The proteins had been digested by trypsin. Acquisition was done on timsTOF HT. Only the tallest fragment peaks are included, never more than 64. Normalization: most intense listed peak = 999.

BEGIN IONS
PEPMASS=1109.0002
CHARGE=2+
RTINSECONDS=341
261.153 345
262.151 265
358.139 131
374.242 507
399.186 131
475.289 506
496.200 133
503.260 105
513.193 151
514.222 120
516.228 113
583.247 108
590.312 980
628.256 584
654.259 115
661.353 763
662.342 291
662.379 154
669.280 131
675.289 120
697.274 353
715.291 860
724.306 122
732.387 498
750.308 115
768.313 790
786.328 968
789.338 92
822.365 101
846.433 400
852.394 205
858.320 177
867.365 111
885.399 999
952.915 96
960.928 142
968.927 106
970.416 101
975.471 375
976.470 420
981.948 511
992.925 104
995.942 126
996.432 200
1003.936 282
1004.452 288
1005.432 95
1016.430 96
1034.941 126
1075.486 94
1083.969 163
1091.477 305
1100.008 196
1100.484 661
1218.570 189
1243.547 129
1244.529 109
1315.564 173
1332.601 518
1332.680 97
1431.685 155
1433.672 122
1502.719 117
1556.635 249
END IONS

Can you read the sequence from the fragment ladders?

Precursor record: m/z 1109.0002 | charge 2+ | neutral mass 2215.986 Da.

With water plus a proton (19.018) as the starting point, the y ladder from the C-terminus reads:
y2 261.153: +242.135 = possibly E + L/I, or K + N
y3 374.242: +113.089 = L/I
y4 475.289: +101.047 = T
y5 590.312: +115.023 = D
y6 661.353: +71.041 = A
y7 732.387: +71.034 = A
y8 846.433: +114.046 = N
y9 975.471: +129.038 = E
y11 1218.570: +243.099 = possibly D + Q, or E + N, or G + W
y12 1332.601: +114.031 = N
y13 1431.685: +99.084 = V
y14 1502.719: +71.034 = A
Final y -> MH+: 714.27 = an unread stretch

b series, read from the N-terminus, starting from a proton (1.007):
b? 399.186: +398.179 = an unread stretch
b? 514.222: +115.036 = D
b? 628.256: +114.034 = N
b? 715.291: +87.035 = S
b? 786.328: +71.037 = A
b? 885.399: +99.071 = V
b? 1556.635: +671.236 = an unread stretch

That gives <398.179>DNSAVN<243.099>ENAADTL<242.135>; these steps do not settle the rest. L = Leu or Ile.

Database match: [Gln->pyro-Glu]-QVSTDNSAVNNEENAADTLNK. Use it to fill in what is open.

[Gln->pyro-Glu]-QVST accounts for the 398.179 gap (calc. 398.180).
NE accounts for the 243.099 gap (calc. 243.086).
NK accounts for the 242.135 gap (calc. 242.138).
Whole peptide: calculated 2215.983 Da, measured 2215.986.

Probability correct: 0.99
Peak assignments: b9 885.399; y5 590.312; b8 786.328; b7 715.291; b8-H2O 768.313; y6 661.353; p-NH3++ 1100.484; b6 628.256; y12 1332.601; y3 374.242; y4 475.289; y7 732.387; y9 iso1 976.470; y8 846.433; y9 975.471; b7-H2O 697.274; y2 261.153; y19++ 1003.936; b15 1556.635; y16++ 852.394; p-H2O++ 1100.008; y11 1218.570; y12-NH3 1315.564; y13 1431.685; b5-H2O 496.200; b4 399.186; internal NNE 358.139; b5 514.222; y14 1502.719